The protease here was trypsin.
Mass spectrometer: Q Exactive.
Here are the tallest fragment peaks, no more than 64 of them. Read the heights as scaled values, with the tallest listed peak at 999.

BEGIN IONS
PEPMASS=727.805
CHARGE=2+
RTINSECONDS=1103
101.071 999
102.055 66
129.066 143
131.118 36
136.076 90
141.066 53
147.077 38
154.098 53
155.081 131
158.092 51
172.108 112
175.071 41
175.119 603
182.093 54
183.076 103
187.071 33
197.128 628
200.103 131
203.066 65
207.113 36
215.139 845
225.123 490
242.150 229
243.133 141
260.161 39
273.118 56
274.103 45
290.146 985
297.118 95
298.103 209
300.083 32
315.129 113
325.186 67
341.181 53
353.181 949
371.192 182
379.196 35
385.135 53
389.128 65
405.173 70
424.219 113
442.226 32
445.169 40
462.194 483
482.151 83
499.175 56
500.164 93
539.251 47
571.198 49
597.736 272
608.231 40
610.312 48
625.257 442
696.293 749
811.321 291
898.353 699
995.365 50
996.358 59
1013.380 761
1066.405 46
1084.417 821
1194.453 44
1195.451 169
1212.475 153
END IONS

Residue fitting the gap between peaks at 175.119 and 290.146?
Here the gap is 115.027, a match for aspartate (D) with its residue mass of 115.027.

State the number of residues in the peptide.
A total of 13 residues.

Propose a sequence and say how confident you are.
1. ELQADSDAYGDDR: very high, 99%

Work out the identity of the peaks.
175.119 = y1, 290.146 = y2, 405.173 = y3, 462.194 = y4, 625.257 = y5, 696.293 = y6, 811.321 = y7, 898.353 = y8, 1013.380 = y9, 1084.417 = y10, 1212.475 = y11, 243.133 = b2, 371.192 = b3, 442.226 = b4, 158.092 = y1-17, 273.118 = y2-17, 445.169 = y4-17, 608.231 = y5-17, 995.365 = y9-18, 996.358 = y9-17, 1066.405 = y10-18, 1195.451 = y11-17, 597.736 = y11-18(2+), 225.123 = b2-18, 353.181 = b3-18, 424.219 = b4-18, 539.251 = b5-18, 102.055 = a1, 215.139 = a2, 172.108 = internal-QA-28, 175.071 = internal-DS-28, 187.071 = internal-AD, 200.103 = internal-QA, 203.066 = internal-DS, 242.150 = internal-LQ, 274.103 = internal-ADS, 315.129 = internal-QAD, 389.128 = internal-ADSD, 101.071 = Q immonium, 136.076 = Y immonium

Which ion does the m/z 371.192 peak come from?
m/z 371.192, ion b3, the first 3 residues (ELQ), charge 1+.

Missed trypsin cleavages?
Missed sites: 0.